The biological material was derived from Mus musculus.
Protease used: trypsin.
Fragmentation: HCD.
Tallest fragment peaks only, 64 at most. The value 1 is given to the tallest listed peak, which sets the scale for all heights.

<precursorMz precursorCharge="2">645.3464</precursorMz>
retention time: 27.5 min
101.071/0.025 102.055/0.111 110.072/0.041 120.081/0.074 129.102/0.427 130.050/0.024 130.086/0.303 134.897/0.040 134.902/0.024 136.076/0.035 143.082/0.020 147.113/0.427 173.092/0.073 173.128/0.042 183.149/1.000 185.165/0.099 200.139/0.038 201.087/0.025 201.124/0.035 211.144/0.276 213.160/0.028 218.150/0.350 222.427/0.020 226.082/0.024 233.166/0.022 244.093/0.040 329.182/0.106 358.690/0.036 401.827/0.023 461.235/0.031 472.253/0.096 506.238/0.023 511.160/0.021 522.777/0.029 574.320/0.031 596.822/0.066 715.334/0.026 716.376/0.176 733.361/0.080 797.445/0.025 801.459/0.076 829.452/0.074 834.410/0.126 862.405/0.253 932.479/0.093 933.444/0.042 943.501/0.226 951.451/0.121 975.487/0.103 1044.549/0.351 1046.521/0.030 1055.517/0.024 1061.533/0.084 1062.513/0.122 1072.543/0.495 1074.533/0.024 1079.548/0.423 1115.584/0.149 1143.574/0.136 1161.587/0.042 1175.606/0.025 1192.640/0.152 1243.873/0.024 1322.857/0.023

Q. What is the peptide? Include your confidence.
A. {"PIFSRDLNEAK": 0.99}

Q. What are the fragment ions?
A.
* 102.055 = immonium E
* 120.081 = immonium F
* 129.102 = y_1-H2O
* 130.086 = y_1-NH3
* 147.113 = y_1
* 173.092 = int(EA-CO)
* 183.149 = a_2
* 200.139 = y_2-H2O
* 201.087 = int(EA)
* 201.124 = y_2-NH3
* 211.144 = b_2
* 218.150 = y_2
* 226.082 = int(NE-H2O)
* 244.093 = int(NE)
* 329.182 = y_3-H2O
* 358.690 = b_6^2
* 461.235 = y_4
* 472.253 = b_8^2
* 506.238 = int(FSRD)
* 574.320 = y_5
* 596.822 = y_10^2
* 716.376 = b_6
* 801.459 = a_7
* 829.452 = b_7
* 932.479 = y_8
* 943.501 = b_8
* 1044.549 = a_9
* 1055.517 = b_9-NH3
* 1061.533 = y_9-H2O
* 1062.513 = y_9-NH3
* 1072.543 = b_9
* 1079.548 = y_9
* 1115.584 = a_10
* 1143.574 = b_10
* 1175.606 = y_10-NH3
* 1192.640 = y_10

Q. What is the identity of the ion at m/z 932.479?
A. Peak at m/z 932.479, assigned y_8: the last 8 residues (SRDLNEAK), charge 1+.

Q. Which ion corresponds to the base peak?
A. That peak, m/z 183.149, is a_2: the first 2 residues (PI), charge 1+, minus CO.